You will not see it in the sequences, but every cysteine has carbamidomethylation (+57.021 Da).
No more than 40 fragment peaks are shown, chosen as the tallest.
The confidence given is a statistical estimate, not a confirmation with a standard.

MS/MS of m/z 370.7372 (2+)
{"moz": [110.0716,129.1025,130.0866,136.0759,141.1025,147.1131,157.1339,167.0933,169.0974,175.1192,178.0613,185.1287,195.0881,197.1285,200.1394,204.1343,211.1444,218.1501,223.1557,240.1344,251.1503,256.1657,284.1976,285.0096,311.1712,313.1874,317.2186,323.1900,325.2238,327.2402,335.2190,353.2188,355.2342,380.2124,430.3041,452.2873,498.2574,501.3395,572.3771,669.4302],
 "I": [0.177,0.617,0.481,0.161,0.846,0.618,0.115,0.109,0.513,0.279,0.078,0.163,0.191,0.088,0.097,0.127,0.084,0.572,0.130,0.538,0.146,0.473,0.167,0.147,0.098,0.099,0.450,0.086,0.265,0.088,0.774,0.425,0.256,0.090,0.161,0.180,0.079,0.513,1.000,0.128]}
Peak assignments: 147.1131 (y1), 218.1501 (y2), 317.2186 (y3), 430.3041 (y4), 501.3395 (y5), 572.3771 (y6), 669.4302 (y7), 335.2190 (y7++), 169.0974 (b2), 240.1344 (b3), 311.1712 (b4), 129.1025 (y1-H2O), 130.0866 (y1-NH3), 200.1394 (y2-H2O), 141.1025 (a2), 157.1339 (int AI-CO), 185.1287 (int AI), 256.1657 (int AAI), 284.1976 (int AIV), 353.2188 (int PAAI), 355.2342 (int AAIV), 452.2873 (int PAAIV)
Best match: APAAIVAK (prob. 0.99)
Calculated mass: 739.4592 Da
Error: +0.8 ppm
Backbone bonds with an ion: 7 of 7
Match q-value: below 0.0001
Measured neutral mass: 739.460 Da
Residues the ladder does not order: none

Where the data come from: Taxonomy: Moorella thermoacetica ATCC 39073. Recorded for this sample: strain: ATCC 39073. The proteins were cleaved with trypsin. Spectra were acquired by HCD fragmentation; the instrument was Orbitrap Fusion Lumos.